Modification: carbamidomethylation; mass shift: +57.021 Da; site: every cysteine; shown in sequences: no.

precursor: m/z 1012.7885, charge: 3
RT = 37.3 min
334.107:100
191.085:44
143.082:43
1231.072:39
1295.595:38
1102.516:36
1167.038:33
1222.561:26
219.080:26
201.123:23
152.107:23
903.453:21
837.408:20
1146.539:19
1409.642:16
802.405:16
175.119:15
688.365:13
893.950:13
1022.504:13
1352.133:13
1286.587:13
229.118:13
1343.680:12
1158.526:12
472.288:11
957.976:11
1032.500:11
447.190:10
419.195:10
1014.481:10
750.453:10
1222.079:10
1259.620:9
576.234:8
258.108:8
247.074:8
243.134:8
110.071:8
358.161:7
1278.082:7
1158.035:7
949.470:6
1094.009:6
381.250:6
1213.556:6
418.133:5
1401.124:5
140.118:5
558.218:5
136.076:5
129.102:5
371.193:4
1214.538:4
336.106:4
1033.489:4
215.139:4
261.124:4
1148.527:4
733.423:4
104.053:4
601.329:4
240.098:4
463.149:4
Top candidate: SMDLEQECEQLREELNETNSETK[+68.0262]R (prob. 99%)
Modifications: crotonylation on K23; Theoretical neutral mass: 3035.3448 Da; Error: -0.4 ppm; Explained intensity: 81%; Backbone bonds with an ion: 19 of 23; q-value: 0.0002; Protein match: DNA-directed RNA polymerase subunit beta' (rpoC, P0A8T8); Position in protein: 191-214; Taxon: Escherichia coli
Peak annotations: 104.053 = immonium M; 175.119 = y1; 191.085 = a2; 201.123 = internal DL-CO; 215.139 = internal LE-CO; 219.080 = b2; 229.118 = internal DL; 240.098 = internal EQ-H2O; 243.134 = internal LE; 247.074 = internal MD; 258.108 = internal EQ; 334.107 = b3; 358.161 = internal DLE; 371.193 = internal LEQ; 419.195 = a4; 447.190 = b4; 472.288 = y3; 558.218 = b5-H2O; 576.234 = b5; 601.329 = y4; 688.365 = y5; 802.405 = y6; 837.408 = y13^2; 893.950 = y14^2; 903.453 = y7; 949.470 = y15-NH3^2; 957.976 = y15^2; 1014.481 = y8-H2O; 1022.504 = y16^2; 1032.500 = y8; 1094.009 = y17-NH3^2; 1102.516 = y17^2; 1146.539 = y9; 1158.035 = y18-H2O^2; 1158.526 = y18-NH3^2; 1167.038 = y18^2; 1222.561 = y19-NH3^2; 1231.072 = y19^2; 1259.620 = y10; 1286.587 = y20-H2O^2; 1295.595 = y20^2; 1352.133 = y21^2; 1401.124 = y22-NH3^2; 1409.642 = y22^2

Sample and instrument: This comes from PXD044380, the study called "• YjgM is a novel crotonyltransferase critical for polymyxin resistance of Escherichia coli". The material is from Escherichia coli. Conditions of this sample: material: whole-cell protein; genotype: wild type; extract: crotonyl-lysine peptide enrichment. Digestion protease: trypsin. Precursors were fragmented using HCD; instrument: Q Exactive.